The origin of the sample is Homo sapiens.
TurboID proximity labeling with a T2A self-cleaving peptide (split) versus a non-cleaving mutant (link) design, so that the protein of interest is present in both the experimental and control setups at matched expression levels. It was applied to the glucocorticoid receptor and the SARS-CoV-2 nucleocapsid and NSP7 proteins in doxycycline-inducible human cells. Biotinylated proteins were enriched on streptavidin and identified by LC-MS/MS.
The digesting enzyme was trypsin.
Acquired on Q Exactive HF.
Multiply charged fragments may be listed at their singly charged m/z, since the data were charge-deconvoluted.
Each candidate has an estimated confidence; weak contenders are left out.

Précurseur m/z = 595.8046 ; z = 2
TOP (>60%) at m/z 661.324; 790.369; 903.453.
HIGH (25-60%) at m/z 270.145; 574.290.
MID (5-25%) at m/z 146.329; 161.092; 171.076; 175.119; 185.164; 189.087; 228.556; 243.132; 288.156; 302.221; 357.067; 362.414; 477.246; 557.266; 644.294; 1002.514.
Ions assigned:
161.092 → a2
171.076 → b2-H2O
175.119 → y1
189.087 → b2
243.132 → internal IE
270.145 → b3-H2O
288.156 → b3
477.246 → y4
557.266 → y5-NH3
574.290 → y5
644.294 → y6-NH3
661.324 → y6
790.369 → y7
903.453 → y8
1002.514 → y9
Peptide call: TSVIESPSTNR (99%)
Monoisotopic mass: 1189.5939 Da
Precursor mass error: +0.6 ppm
Bonds covered: 7 of 10
Protein match: Nuclear receptor-interacting protein 1 (NRIP1, P48552)
Residues: 537-547